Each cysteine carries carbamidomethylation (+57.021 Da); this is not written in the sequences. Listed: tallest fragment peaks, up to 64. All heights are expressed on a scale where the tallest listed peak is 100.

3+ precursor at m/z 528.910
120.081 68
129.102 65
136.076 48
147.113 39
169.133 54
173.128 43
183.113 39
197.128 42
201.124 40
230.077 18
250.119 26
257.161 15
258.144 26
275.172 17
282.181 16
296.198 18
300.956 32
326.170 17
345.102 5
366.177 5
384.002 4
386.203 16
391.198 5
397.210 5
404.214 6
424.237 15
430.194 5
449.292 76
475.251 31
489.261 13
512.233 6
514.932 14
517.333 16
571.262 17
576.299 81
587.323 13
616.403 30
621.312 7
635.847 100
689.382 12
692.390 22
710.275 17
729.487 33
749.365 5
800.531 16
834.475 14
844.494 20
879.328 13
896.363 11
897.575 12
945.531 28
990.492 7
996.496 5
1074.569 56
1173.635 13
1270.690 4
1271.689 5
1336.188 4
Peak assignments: 129.10 (y1-H2O), 147.11 (y1), 230.08 (b2), 257.16 (y2-H2O), 258.14 (y2-NH3), 275.17 (y2), 345.10 (b3), 366.18 (DLH internal), 386.20 (y3-H2O), 404.21 (y3), 430.19 (TAEQ internal), 475.25 (y4), 576.30 (y5), 689.38 (y6), 710.28 (b6), 879.33 (b7-NH3), 896.36 (b7), 990.49 (y8)
Possible identities:
1) DNDLHDWLTAEQK (confidence 90%)
PTMs: none; Elemental formula: C68H101N19O25; Calculated mass: 1583.7216 Da; Matched intensity: 28%; Cleavages seen: 10 of 12; Protein match: Nematode polyprotein allergen related, post-translationnally cleaved, the diverse 14.5 kDa cleavage products bind lipids and retinol (164.6 kD) (Npa-1) (npa-1, G5EF32); Location: 31-43; Taxon: Caenorhabditis elegans; Order not fixed by the main ion series: D1-N2, L4-H5
Looks chimeric with: VTLPVEADEELLKK [z=3] - 201.12 (b2), 945.53 (y8), 1074.57 (y9), 1173.64 (y10), 1270.69 (y11)

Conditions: Sample from Caenorhabditis elegans. Experimental condition: material: whole worms; extract: tryptic digest of worm lysate. Digestion: trypsin. The data come from Q Exactive.